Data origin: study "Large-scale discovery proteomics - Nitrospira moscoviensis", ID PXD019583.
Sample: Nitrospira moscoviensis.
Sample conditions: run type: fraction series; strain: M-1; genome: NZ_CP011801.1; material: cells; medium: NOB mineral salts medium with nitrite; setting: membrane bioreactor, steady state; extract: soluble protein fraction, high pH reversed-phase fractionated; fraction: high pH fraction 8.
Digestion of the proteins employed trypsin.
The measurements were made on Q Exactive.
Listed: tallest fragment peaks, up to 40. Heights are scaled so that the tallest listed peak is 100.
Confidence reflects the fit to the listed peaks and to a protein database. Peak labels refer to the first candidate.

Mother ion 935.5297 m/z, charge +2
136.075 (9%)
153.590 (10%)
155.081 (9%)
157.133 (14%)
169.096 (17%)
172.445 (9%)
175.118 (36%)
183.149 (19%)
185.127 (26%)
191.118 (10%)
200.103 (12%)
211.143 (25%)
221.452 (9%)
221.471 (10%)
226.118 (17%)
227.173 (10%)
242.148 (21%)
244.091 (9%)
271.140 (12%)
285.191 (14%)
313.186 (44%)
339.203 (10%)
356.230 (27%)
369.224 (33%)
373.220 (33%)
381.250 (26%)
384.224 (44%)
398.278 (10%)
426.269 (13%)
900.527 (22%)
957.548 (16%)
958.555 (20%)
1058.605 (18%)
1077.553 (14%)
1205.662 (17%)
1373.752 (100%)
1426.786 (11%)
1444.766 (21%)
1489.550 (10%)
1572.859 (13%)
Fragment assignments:
  175.118 y1 +R
  373.220 y3 +PT
  900.527 y8
  957.548 y9 +G
  1205.662 y11 +FT
  1373.752 y13 +PA
  1572.859 y16 +GAA
  185.127 b2 +AL
  426.269 b5 +IGA
  1426.786 y14-H2O
  157.133 a2
  398.278 a5
  155.081 GP internal
  169.096 AP internal
  183.149 LP-CO internal
  200.103 GAA internal
  211.143 LP internal
  227.173 LI internal
  242.148 IGA internal
  313.186 IGAA internal
First choice: ALIGAAPAFTGPGFLLPTR [0.99]
Mods: none | Elemental formula: C89H140N22O22 | Theoretical neutral mass: 1869.0513 Da | Mass error: -3.4 ppm | Share of listed intensity explained: 58% | Bond coverage: 9 of 18 | From protein: N-acetyltransferase domain-containing protein (NITMOv2_1961, A0A0K2GBQ2) | Protein positions: 227-245